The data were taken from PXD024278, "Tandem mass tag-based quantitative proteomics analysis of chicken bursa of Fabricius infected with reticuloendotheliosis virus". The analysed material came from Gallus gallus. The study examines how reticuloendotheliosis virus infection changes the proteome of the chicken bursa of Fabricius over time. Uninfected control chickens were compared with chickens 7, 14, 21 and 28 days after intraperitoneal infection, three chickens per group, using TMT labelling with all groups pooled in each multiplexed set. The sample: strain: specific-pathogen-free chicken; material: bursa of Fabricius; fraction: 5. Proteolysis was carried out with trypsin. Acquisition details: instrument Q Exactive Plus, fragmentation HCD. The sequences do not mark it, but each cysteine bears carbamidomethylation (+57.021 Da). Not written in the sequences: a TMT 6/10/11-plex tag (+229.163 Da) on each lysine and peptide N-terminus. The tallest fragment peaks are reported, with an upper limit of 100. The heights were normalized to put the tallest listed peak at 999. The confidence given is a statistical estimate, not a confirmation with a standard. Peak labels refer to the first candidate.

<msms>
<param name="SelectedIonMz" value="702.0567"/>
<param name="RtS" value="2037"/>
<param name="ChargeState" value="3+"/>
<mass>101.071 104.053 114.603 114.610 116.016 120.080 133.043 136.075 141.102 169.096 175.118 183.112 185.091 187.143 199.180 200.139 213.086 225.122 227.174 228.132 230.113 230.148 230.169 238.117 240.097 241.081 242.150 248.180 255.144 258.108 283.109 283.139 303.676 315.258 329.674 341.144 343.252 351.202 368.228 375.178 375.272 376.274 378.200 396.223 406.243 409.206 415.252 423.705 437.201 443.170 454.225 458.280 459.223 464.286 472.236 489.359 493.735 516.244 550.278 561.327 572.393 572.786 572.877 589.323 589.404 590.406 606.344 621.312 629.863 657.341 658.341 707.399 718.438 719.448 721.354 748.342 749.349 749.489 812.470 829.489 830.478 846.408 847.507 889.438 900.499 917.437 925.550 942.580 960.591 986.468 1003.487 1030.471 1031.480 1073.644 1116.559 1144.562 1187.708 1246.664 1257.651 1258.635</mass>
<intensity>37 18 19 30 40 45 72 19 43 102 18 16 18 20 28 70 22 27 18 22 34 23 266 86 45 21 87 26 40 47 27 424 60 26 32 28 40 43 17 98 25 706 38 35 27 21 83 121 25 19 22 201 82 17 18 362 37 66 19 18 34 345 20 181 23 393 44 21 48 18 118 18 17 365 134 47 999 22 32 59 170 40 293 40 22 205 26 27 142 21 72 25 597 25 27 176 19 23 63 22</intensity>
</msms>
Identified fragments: 376.274 y1; 489.359 y2; 590.406 y3; 719.448 y4; 847.507 y5; 960.591 y6; 1187.708 y8; 343.252 b1; 458.280 b2; 589.323 b3; 749.349 b4; 846.408 b5; 917.437 b6; 1031.480 b7; 1144.562 b8; 1257.651 b9; 572.393 y3-H2O; 829.489 y5-H2O; 830.478 y5-NH3; 415.252 y5-H2O^2; 942.580 y6-H2O; 315.258 a1; 561.327 a3; 721.354 a4; 1003.487 a7; 141.102 internal-PA-CO; 169.096 internal-PA; 199.180 internal-IL-CO; 200.139 internal-NI-CO; 227.174 internal-IL; 228.132 internal-NI; 230.113 internal-QE-CO; 240.097 internal-QE-H2O; 242.150 internal-LQ; 258.108 internal-QE; 283.139 internal-PAN; 396.223 internal-PANI; 443.170 internal-CPAN; 472.236 internal-LQET; 101.071 imm(Q); 104.053 imm(M); 133.043 imm(C(cam)); 230.169 cleaved tag
Call: IDMCPANILQETLK (prob. 99%)
PTMs: only the fixed ones | Precursor neutral mass: 2103.148 Da